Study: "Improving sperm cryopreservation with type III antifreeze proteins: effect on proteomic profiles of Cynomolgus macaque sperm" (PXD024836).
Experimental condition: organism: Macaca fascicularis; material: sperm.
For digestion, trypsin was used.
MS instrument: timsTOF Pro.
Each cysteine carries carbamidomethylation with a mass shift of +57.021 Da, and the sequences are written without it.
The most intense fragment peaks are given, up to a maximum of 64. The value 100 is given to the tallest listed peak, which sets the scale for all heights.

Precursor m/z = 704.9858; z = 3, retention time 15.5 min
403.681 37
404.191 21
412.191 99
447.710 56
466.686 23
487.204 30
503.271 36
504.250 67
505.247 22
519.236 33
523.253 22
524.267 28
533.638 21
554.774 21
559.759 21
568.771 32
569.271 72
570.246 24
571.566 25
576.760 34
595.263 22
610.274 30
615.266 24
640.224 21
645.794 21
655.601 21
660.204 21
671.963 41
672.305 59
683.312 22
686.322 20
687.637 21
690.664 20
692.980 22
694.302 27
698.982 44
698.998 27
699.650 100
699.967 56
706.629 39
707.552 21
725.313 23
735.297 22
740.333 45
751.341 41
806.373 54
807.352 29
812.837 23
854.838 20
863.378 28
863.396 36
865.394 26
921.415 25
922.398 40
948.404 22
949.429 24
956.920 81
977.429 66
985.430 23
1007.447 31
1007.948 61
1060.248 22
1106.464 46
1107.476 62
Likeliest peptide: VTANHYHALENGGDMDQLK
Probability correct: 99%
Other contenders: n/a
Mods: none; Formula: C89H137N27O31S; Explained intensity: 49%; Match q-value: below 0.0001; Order not shown by the fragments: N4-H5, G13-D14, Q17-K19
Peak assignments: y4+ (503.271) | y7+ (806.373) | y8+ (863.396) | y9+ (977.429) | y10+ (1106.464) | y11++ (610.274) | y12++ (645.794) | y16++ (921.415) | y17++ (956.920) | y18++ (1007.447) | y18+++ (671.963) | b5+ (523.253) | b6+ (686.322) | b7++ (412.191) | b8++ (447.710) | b9++ (504.250) | b10++ (568.771) | b14++ (740.333) | b16++ (863.378) | y17-NH3++ (948.404) | b5-H2O+ (505.247) | b7-NH3++ (403.681) | b10-H2O++ (559.759) | b16-NH3++ (854.838) | precursor-H2O+++ (698.998) | y18++ M+1 (1007.948) | y10+ M+1 (1107.476)